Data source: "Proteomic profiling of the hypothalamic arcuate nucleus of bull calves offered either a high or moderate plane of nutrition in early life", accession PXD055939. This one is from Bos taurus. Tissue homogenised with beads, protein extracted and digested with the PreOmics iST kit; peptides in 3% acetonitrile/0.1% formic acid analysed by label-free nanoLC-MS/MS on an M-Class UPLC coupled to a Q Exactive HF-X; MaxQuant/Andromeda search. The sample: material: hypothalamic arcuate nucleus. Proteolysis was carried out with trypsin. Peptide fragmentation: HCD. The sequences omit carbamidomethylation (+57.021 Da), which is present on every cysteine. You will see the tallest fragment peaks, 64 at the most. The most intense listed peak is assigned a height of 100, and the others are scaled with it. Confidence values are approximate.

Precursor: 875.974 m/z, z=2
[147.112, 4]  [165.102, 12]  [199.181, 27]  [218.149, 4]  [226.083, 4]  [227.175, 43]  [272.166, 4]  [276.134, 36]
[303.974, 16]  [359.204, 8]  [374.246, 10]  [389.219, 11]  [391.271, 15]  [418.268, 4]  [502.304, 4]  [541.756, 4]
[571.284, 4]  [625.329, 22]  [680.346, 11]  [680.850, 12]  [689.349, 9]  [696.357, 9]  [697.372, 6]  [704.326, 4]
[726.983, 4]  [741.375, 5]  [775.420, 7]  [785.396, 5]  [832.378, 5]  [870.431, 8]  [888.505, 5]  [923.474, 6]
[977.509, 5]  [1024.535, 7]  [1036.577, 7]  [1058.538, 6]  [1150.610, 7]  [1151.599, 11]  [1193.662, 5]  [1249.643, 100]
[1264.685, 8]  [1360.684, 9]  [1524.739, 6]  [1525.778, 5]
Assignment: ILFQPQTNIYDSLAK (99%)
Matched intensity: 67%
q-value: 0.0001
Organism: Bos taurus
Order not shown by the fragments: P5-Q6, N8-I9, Y10-D11, S12-L13
Labelled peaks:
  147.112 y1
  218.149 y2
  418.268 y4
  696.357 y6
  923.474 y8
  1024.535 y9
  1249.643 y11
  625.329 y11++
  689.349 y12++
  1524.739 y13
  227.175 b2
  374.246 b3
  502.304 b4
  1360.684 y12-NH3
  680.346 y12-H2O++
  680.850 y12-NH3++
  199.181 a2
  276.134 int. FQ
  389.219 int. LFQ